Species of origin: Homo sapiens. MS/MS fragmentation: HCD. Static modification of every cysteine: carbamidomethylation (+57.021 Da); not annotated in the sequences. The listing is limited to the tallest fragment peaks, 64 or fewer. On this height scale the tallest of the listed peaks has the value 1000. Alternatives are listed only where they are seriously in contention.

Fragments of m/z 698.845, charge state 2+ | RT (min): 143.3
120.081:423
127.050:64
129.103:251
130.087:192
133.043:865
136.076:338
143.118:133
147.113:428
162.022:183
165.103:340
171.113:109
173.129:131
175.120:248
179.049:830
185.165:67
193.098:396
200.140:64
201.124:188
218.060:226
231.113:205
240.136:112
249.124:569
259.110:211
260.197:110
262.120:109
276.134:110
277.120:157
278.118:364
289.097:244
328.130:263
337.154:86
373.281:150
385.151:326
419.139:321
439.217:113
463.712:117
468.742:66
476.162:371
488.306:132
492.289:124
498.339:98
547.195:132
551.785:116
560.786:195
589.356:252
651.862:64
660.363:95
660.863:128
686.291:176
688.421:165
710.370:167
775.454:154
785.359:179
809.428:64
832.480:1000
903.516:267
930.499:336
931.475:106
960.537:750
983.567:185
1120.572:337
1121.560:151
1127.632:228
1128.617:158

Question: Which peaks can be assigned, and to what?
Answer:
y1+: 147.113
y2+: 260.197
y3+: 373.281
y4+: 488.306
y5+: 589.356
y6+: 688.421
y7+: 775.454
y8+: 832.480
y9+: 903.516
y10+: 960.537
y11+: 1120.572
y11++: 560.786
b2+: 277.120
y1-H2O+: 129.103
y1-NH3+: 130.087
y11-H2O++: 551.785
b2-H2O+: 259.110
b3-H2O+: 419.139
b4-H2O+: 476.162
b5-H2O+: 547.195
a2+: 249.124
int(VT-CO): 173.129
int(VT): 201.124
int(CG): 218.060
int(CGA): 289.097
imm. F: 120.081
imm. C(cam): 133.043

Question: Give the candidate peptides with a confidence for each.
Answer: EFCGAGSVTDLIK
Certainty: secure

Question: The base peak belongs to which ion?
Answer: Ion y8+ is the peak at m/z 832.480: the last 8 residues (GSVTDLIK), charge 1+.

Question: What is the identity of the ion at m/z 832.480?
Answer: m/z 832.480 is assigned as y8+, that is, the last 8 residues (GSVTDLIK), charge 1+.

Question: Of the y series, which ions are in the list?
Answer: y1, y2, y3, y4, y5, y6, y7, y8, y9, y10 and y11.